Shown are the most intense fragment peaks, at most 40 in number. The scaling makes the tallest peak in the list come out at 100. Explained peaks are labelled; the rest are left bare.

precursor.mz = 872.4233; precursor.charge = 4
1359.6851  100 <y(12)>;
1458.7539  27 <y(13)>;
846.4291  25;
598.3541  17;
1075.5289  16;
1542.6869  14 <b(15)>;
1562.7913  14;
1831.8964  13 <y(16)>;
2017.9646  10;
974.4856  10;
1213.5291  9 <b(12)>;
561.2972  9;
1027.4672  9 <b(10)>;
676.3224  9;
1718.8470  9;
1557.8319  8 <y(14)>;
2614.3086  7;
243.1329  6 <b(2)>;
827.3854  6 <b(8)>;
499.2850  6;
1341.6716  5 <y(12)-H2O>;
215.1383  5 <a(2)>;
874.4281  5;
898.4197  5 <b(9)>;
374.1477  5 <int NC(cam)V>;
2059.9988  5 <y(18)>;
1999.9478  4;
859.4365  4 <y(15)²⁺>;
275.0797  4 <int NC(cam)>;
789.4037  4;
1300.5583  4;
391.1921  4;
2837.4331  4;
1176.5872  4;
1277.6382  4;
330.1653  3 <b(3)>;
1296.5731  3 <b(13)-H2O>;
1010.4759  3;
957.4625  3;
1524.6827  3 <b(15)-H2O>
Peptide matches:
1. IESSSSHVAEGETLDLNC(cam)VVPGQAHAQVTWHK, probability 90%
Mods: carbamidomethylation on C18
Formula: C149H232N44O51S
Calculated monoisotopic mass: 3485.6634 Da
Share of listed intensity explained: 58%
Bonds covered: 13 of 31
Protein match: Basement membrane-specific heparan sulfate proteoglycan core protein (HSPG2, P98160)
Residues: 2731-2762
Protein's organism: Homo sapiens
Observed mass: 3485.664 Da

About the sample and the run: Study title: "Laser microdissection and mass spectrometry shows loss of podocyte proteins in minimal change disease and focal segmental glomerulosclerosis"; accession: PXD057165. Biological source: Homo sapiens. Conditions of this sample: material: kidney glomeruli (laser-microdissected, FFPE biopsy); clinical group: control (time zero kidney transplant). The sample was digested using trypsin. Measured on Q Exactive.